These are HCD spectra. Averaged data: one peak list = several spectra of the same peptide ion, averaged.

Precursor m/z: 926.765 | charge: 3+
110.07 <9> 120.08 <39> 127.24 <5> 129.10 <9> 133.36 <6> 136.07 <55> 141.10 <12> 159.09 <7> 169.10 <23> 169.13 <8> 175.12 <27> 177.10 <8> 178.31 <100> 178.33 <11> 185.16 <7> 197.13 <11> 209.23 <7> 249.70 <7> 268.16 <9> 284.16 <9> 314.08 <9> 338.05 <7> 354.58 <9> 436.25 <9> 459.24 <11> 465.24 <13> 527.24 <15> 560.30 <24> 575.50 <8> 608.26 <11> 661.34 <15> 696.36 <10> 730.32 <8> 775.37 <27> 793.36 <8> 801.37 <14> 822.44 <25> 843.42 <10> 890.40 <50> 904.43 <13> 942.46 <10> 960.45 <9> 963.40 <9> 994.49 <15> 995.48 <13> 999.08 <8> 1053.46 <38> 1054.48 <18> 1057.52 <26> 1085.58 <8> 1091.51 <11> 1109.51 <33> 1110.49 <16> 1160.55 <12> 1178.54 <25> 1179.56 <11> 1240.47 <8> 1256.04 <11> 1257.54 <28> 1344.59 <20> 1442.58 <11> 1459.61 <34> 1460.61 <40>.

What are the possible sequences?
APVSVQNFVN[+0.9840]YVN[+0.9840]SGFYN[+0.9840]NTTFHR
P(correct): 90%
Close rivals: APVSVQNFVN[+0.9840]YVN[+0.9840]SGFYNN[+0.9840]TTFHR (5%)

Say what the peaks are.
m/z 110.07: imm(H)
m/z 120.08: imm(F)
m/z 136.07: imm(Y)
m/z 141.10: a2
m/z 169.10: b2
m/z 169.13: int PV-CO
m/z 175.12: y1
m/z 197.13: int PV
m/z 268.16: b3
m/z 284.16: int PVS
m/z 436.25: b5-H2O
m/z 459.24: y3
m/z 527.24: y8^2+
m/z 560.30: y4
m/z 661.34: y5
m/z 696.36: b7
m/z 730.32: y12^2+
m/z 775.37: y6
m/z 843.42: b8
m/z 890.40: y7
m/z 1053.46: y8
m/z 1057.52: b10
m/z 1256.04: y21^2+
m/z 1257.54: y10
m/z 1344.59: y11
m/z 1442.58: y12-NH3
m/z 1459.61: y12
m/z 1460.61: y12 isotope

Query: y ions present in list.
y1, y3, y4, y5, y6, y7, y8, y10, y11, y12 and y21.

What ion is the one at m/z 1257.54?
Identity of m/z 1257.54: y10 - the last 10 residues (GFYNNTTFHR), charge 1+.